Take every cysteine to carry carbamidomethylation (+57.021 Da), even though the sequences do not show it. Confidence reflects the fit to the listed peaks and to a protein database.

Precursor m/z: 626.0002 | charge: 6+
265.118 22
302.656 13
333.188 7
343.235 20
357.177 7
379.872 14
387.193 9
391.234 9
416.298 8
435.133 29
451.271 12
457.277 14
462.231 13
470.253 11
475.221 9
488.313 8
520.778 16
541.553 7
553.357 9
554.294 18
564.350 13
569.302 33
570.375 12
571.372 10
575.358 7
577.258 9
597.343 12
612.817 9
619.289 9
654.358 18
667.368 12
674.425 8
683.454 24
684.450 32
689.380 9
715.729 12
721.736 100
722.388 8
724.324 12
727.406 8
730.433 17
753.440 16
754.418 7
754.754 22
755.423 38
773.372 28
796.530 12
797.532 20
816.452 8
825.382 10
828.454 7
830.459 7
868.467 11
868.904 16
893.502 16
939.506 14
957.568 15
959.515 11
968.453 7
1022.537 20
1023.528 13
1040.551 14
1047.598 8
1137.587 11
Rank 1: SLIHLYTPDGEKYKPTIAPTPGFSPTADAEHLKR
Probability: 0.90
Formula: C171H264N44O51
Precursor error: +4.2 ppm
Intensity explained: 26%
Bond coverage: 12 of 33
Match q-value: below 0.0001
Observed mass: 3749.958 Da
What each peak is:
265.118 22 unassigned
302.656 13 unassigned
333.188 7 y_5-NH3++
343.235 20 unassigned
357.177 7 internal SPTA
379.872 14 y_10+++
387.193 9 unassigned
391.234 9 unassigned
416.298 8 y_3
435.133 29 unassigned
451.271 12 b_4
457.277 14 unassigned
462.231 13 unassigned
470.253 11 y_8++
475.221 9 unassigned
488.313 8 unassigned
520.778 16 b_9++
541.553 7 unassigned
553.357 9 y_4
554.294 18 unassigned
564.350 13 b_5
569.302 33 y_10++
570.375 12 unassigned
571.372 10 unassigned
575.358 7 unassigned
577.258 9 unassigned
597.343 12 unassigned
612.817 9 y_11++
619.289 9 unassigned
654.358 18 unassigned
667.368 12 unassigned
674.425 8 unassigned
683.454 24 unassigned
684.450 32 unassigned
689.380 9 unassigned
715.729 12 unassigned
721.736 100 unassigned
722.388 8 unassigned
724.324 12 unassigned
727.406 8 b_6
730.433 17 unassigned
753.440 16 y_6
754.418 7 unassigned
754.754 22 unassigned
755.423 38 unassigned
773.372 28 unassigned
796.530 12 unassigned
797.532 20 unassigned
816.452 8 unassigned
825.382 10 unassigned
828.454 7 b_7
830.459 7 unassigned
868.467 11 y_7
868.904 16 unassigned
893.502 16 unassigned
939.506 14 y_8
957.568 15 unassigned
959.515 11 unassigned
968.453 7 unassigned
1022.537 20 b_9-H2O
1023.528 13 y_9-NH3
1040.551 14 b_9
1047.598 8 unassigned
1137.587 11 y_10

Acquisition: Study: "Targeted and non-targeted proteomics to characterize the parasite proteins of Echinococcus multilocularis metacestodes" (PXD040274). Species of origin: Echinococcus multilocularis. Sample conditions: material: metacestode vesicle tissue; method: nanoLC C18, Q Exactive, data-dependent label-free. The protease here was trypsin. Fragmentation method: HCD.